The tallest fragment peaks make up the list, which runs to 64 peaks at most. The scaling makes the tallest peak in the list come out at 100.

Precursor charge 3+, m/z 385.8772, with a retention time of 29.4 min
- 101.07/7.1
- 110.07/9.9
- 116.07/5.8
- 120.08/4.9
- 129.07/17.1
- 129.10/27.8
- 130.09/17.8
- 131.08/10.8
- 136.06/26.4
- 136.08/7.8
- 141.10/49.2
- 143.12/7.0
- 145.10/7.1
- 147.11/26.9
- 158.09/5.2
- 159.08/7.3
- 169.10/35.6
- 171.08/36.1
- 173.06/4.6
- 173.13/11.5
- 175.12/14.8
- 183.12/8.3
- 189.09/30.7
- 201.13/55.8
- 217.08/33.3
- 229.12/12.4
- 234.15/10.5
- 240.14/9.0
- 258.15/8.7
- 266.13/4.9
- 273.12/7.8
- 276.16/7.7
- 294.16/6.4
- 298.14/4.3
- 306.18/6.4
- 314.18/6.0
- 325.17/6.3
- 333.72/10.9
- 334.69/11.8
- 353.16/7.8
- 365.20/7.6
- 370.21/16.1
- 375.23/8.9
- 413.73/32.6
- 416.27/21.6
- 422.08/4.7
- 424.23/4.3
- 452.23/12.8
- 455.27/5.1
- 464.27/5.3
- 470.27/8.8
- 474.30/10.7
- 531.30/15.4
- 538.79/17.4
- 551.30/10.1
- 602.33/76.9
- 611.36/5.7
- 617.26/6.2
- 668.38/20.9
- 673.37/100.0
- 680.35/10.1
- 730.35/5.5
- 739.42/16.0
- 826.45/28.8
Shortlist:
1. TDLSAGHVVEK: 0.99
Modifications: none; Molecular formula: C49H82N14O18; Precursor mass error: +14.4 ppm; Bond coverage: 9 of 10; From protein: Methionyl-tRNA formyltransferase (fmt, A0A9Q3T043); Residues: 258-268; Organism: Leuconostoc gasicomitatum; Order not shown by the fragments: T1-D2
Annotated peaks:
imm(H) 110.07
y1-H2O 129.10
y1-NH3 130.09
y1 147.11
a2 189.09
b2 217.08
y2-H2O 258.15
int. AGH 266.13
y2 276.16
int. GHV 294.16
y5++ 306.18
y6++ 334.69
int. SAGH 353.16
int. AGHV 365.20
y7++ 370.21
y3 375.23
y8++ 413.73
y9++ 470.27
y4 474.30
y5 611.36
y6 668.38
y7 739.42
y8 826.45

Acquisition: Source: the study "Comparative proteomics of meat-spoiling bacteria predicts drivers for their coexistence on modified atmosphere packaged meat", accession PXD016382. The sample: material: bacterial cells; medium: meat simulation medium; time: exponential growth phase. Enzyme used for proteolysis: trypsin. The mass spectrometer used was Q Exactive HF-X, with HCD as the fragmentation method.